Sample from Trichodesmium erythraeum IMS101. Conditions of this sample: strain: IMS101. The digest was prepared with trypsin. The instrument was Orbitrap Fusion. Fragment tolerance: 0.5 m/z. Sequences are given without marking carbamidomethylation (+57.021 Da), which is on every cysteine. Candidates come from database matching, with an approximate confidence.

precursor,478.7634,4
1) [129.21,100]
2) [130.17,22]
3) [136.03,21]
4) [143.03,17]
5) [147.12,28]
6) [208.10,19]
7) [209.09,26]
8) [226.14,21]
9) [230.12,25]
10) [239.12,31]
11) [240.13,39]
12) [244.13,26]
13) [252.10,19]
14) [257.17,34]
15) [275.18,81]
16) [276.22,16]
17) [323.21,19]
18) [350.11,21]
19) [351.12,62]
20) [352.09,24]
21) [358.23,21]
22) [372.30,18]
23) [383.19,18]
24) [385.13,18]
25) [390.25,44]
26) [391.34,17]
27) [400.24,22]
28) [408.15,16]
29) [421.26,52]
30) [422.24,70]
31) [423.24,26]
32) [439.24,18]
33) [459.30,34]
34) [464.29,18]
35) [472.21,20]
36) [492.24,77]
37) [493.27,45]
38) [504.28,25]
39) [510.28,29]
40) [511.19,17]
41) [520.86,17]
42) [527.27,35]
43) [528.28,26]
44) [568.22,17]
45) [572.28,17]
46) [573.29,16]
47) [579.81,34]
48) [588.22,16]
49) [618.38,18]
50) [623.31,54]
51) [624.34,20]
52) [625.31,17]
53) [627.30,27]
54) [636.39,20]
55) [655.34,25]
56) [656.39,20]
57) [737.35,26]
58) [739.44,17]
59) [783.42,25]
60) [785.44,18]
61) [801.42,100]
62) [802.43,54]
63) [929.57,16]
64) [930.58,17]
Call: QPAAAAMLTQKPSNIN[Deamidated]KK 95%
Modifications: deamidation on N16
Molecular formula: C82H142N24O26S
Mass error: -0.2 ppm
Precursor neutral mass: 1911.024 Da
Order not fixed by the main ion series: Q1-P2, T9-Q10, P12-I15
Ion assignments: y7 at 801.42; y1-H2O at 129.21; y2 at 275.18; b5-NH3 at 422.24; b4-NH3 at 351.12; b7-H2O at 623.31; y7 iso1 at 802.43; b5-H2O at 421.26; y3 at 390.25; y10++ at 579.81; y2-H2O at 257.17; b6 at 510.28; y1 at 147.12; b2-NH3 at 209.09; b8-NH3 or y13++ at 737.35; b5-NH3 iso1 at 423.24; y7-H2O at 783.42; b2 at 226.14; b7-H2O iso1 at 624.34; y11++ at 636.39; b2-H2O at 208.10; b5 at 439.24; y8 at 929.57